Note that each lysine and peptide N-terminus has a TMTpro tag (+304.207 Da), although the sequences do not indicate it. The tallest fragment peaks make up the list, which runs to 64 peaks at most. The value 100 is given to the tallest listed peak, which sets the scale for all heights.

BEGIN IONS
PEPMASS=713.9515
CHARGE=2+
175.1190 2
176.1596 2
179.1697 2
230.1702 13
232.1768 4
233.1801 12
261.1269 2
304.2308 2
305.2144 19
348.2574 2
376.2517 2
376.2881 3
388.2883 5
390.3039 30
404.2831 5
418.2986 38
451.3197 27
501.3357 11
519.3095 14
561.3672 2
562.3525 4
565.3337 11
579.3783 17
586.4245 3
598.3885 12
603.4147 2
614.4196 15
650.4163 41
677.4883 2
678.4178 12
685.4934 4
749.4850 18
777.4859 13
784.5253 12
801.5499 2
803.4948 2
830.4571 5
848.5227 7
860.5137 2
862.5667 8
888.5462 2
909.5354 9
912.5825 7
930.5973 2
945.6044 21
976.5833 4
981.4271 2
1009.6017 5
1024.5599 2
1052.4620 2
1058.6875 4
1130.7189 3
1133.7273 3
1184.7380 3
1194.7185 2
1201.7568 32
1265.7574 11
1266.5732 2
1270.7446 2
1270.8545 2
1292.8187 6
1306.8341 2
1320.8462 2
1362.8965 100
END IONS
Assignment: M(+15.99)ILVAQK (55%) or IM(+15.99)LVAQK (45%)
The order of two neighbouring residues is in doubt.
Observed mass: 1425.888 Da
Annotation (top candidate): 305.21 -> whole tag, 451.32 -> y1, 501.34 -> b2-CH4SO, 561.37 -> y2-H2O, 562.35 -> y2-NH3, 565.33 -> b2, 579.38 -> y2, 614.42 -> b3-CH4SO, 650.42 -> y3, 678.42 -> b3, 749.49 -> y4, 777.49 -> b4, 784.53 -> b5-CH4SO, 848.52 -> b5, 862.57 -> y5, 912.58 -> b6-CH4SO, 976.58 -> b6

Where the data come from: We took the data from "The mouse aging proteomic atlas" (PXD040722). Origin (species): Mus musculus. Experimental condition: strain: C57BL/6J; genotype: wild type; mixed in run: ages 6, 15, 24 and 30 months. The proteins were cleaved with trypsin. Recorded on Orbitrap Fusion Lumos.